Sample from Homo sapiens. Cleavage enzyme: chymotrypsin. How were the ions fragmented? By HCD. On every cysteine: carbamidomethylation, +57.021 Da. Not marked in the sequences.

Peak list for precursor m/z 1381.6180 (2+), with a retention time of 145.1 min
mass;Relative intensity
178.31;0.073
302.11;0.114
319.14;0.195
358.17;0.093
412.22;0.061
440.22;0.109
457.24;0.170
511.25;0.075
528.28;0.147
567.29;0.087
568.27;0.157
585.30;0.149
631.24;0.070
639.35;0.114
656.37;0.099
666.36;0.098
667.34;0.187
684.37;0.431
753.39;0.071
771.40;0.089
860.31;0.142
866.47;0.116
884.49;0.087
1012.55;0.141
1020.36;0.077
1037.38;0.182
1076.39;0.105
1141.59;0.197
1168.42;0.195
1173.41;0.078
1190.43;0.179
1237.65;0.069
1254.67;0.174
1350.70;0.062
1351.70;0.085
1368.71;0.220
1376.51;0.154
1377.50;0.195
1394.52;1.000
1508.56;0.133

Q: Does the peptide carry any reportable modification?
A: No, there is none to report.

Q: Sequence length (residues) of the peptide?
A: 26 residues long.

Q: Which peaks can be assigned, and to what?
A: y2-NH3 at 302.11, y2 at 319.14, b4 at 358.17, b5-NH3 at 440.22, b5 at 457.24, b6-NH3 at 511.25, b6 at 528.28, b7-H2O at 567.29, b7-NH3 at 568.27, b7 at 585.30, int PEMGTD at 631.24, a8 at 656.37, b8-H2O at 666.36, b8-NH3 at 667.34, b8 at 684.37, b9-H2O at 753.39, b9 at 771.40, b10-H2O at 866.47, b10 at 884.49, b11 at 1012.55, y9-NH3 at 1020.36, y9 at 1037.38, b12 at 1141.59, y10 at 1168.42, b13-NH3 at 1237.65, b13 at 1254.67, b14-H2O at 1350.70, b14-NH3 at 1351.70, b14 at 1368.71, y12-H2O at 1376.51, y12-NH3 at 1377.50, y12 at 1394.52, y13 at 1508.56

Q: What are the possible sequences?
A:
  SGVNVAGVSLQELNPEMGTDNDSENW - firm, 99%

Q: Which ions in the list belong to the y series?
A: y2, y9, y10, y12 and y13.

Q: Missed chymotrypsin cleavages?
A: Missed cleavages: 2; C-terminal to L10 and L13.

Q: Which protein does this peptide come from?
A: L-lactate dehydrogenase B chain (LDHB, P07195), residues 203 to 228.

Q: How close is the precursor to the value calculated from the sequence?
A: The mass error is +2.8 ppm, as the calculated m/z is 1381.6141.